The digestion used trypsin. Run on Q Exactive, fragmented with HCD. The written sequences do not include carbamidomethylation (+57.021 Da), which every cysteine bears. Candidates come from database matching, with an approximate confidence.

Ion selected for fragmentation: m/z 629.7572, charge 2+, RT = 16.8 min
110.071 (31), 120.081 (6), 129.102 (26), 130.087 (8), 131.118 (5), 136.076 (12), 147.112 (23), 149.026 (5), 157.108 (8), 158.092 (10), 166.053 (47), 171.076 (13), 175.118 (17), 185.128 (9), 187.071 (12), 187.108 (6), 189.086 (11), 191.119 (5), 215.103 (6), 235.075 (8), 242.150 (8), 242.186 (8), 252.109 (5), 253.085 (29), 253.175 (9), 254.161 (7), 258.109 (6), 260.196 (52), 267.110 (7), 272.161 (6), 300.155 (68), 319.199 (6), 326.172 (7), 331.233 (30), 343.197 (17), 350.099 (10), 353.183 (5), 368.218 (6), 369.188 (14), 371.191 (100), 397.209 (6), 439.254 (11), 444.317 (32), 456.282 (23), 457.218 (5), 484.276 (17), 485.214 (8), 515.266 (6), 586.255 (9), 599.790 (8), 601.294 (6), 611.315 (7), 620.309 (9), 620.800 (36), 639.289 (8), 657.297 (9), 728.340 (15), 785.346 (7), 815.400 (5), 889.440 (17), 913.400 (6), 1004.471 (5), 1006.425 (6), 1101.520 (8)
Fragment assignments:
166.053 y1
253.085 y2
485.214 b4
586.255 b5
657.297 b6
728.340 b7
1006.425 b9
189.086 y2-CH4SO
235.075 y2-H2O
350.099 y3-H2O
639.289 b6-H2O
191.119 a2
457.218 a4
110.071 H immonium
120.081 F immonium
136.076 Y immonium
Rank 1: AFEHTAAYDSM[Oxidation] (prob. 99%)
PTMs: oxidation on M11; Formula: C54H75N13O20S; Theoretical neutral mass: 1257.4972 Da; Error: +2.1 ppm; Bonds covered: 6 of 10; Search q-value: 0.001; Precursor neutral mass: 1257.500 Da